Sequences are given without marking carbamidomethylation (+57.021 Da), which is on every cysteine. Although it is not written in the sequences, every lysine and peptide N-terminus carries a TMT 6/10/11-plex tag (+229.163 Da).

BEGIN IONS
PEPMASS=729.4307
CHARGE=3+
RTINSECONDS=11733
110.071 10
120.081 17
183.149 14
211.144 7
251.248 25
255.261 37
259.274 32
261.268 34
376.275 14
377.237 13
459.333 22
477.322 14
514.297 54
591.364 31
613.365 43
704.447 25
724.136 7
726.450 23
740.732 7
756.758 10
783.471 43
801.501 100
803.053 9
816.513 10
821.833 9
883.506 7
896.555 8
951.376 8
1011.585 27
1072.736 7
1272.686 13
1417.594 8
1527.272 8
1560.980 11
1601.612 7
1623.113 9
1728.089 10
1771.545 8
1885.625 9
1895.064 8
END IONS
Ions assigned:
110.07	imm. H
120.08	imm. F
183.15	int IP-CO
211.14	int IP
376.28	y(1)
377.24	b(1)
477.32	y(2)
514.30	b(2)
591.36	y(3)
613.37	b(3)
704.45	y(4)
726.45	b(4)
783.47	b(5)
801.50	y(5)
896.56	b(6)
1011.59	b(7)
1272.69	b(9)
Assignment: FHVLGIDFNIPLNTK, probability 99%
Modified residues: only the fixed ones
Precursor error: +1.7 ppm

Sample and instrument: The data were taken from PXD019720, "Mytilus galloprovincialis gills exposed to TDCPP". Biological source: Mytilus galloprovincialis. For digestion, trypsin was used. The mass spectrometer used for acquisition was LTQ Orbitrap Elite.